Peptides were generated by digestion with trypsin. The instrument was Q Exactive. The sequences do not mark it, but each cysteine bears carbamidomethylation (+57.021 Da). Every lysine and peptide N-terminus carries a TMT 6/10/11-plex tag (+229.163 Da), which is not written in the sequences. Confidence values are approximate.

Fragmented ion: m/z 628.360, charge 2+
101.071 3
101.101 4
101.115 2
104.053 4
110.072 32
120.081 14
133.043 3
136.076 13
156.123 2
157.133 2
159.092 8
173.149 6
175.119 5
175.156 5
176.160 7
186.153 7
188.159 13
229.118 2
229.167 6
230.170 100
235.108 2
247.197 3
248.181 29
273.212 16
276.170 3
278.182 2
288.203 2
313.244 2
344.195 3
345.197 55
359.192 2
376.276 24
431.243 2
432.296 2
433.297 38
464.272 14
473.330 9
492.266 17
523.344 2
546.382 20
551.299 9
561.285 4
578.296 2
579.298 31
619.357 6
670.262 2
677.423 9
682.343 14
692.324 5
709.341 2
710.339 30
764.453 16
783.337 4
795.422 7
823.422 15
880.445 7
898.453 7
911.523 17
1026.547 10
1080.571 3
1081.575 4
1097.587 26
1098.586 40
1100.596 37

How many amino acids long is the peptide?
A total of 7 residues.

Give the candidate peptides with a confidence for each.
DFSMLGK, confident

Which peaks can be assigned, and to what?
y1 = 376.276 | y2 = 433.297 | y3 = 546.382 | y4 = 677.423 | y5 = 764.453 | y6 = 911.523 | b1 = 345.197 | b2 = 492.266 | b3 = 579.298 | b4 = 710.339 | b5 = 823.422 | b6 = 880.445 | b3-H2O = 561.285 | b4-H2O = 692.324 | a2 = 464.272 | a3 = 551.299 | a4 = 682.343 | p-H2O++ = 619.357 | internal FS = 235.108 | M immonium = 104.053 | F immonium = 120.081 | tag ion = 230.170

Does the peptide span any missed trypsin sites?
No.